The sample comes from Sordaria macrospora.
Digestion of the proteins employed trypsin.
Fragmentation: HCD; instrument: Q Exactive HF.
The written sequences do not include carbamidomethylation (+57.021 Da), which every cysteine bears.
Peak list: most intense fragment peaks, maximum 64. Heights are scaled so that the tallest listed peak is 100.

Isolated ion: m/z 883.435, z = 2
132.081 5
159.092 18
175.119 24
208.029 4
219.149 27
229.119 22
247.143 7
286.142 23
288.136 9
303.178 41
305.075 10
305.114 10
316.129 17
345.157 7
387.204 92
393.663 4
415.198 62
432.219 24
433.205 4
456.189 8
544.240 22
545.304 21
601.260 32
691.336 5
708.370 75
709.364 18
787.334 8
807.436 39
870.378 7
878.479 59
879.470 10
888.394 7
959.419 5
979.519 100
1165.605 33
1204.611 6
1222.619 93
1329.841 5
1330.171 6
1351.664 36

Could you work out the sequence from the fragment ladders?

For the precursor at m/z 883.435 in charge state 2+, the neutral mass is 1764.855 Da.

The y series is read from the C-terminus and starts from water plus a proton (19.018):
y1 175.119: +156.101 = R
y2 303.178: +128.059 = Q
y3 432.219: +129.041 = E
y4 545.304: +113.085 = L/I
y5 708.370: +163.066 = Y
y6 807.436: +99.066 = V
y7 878.479: +71.043 = A
y8 979.519: +101.040 = T
y9 1165.605: +186.086 = W
y10 1222.619: +57.014 = G
y11 1351.664: +129.045 = E
Whole peptide (MH+) minus the last y ion: 414.20 = a gap of unknown composition

In the b series, reading runs from the N-terminus and begins at a proton (1.007):
b? 316.129: +315.122 = possibly E + W
b? 415.198: +99.069 = V
b? 544.240: +129.042 = E
b? 601.260: +57.020 = G
b? 787.334: +186.074 = W
b? 888.394: +101.060 = T
b? 959.419: +71.025 = A

Result: [315.122]VEGWTAVYLEQR, incomplete where a mass is shown. Any L could be I.

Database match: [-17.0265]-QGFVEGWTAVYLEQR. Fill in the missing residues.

[-17.0265]-QGF accounts for the 315.122 gap (calc. 315.122).
Its calculated mass is 1764.847 Da, and the precursor gives 1764.855.

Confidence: very high, 99%
Identified fragments:
- 159.092: W immonium
- 175.119: y1
- 219.149: int. FV-CO
- 229.119: int. VE
- 247.143: int. FV
- 286.142: int. VEG
- 288.136: a3
- 303.178: y2
- 316.129: b3
- 345.157: int. GWT
- 387.204: a4
- 415.198: b4
- 432.219: y3
- 433.205: int. GFVE
- 544.240: b5
- 545.304: y4
- 601.260: b6
- 691.336: y5-NH3
- 708.370: y5
- 787.334: b7
- 807.436: y6
- 870.378: b8-H2O
- 878.479: y7
- 888.394: b8
- 959.419: b9
- 979.519: y8
- 1165.605: y9
- 1204.611: y10-H2O
- 1222.619: y10
- 1351.664: y11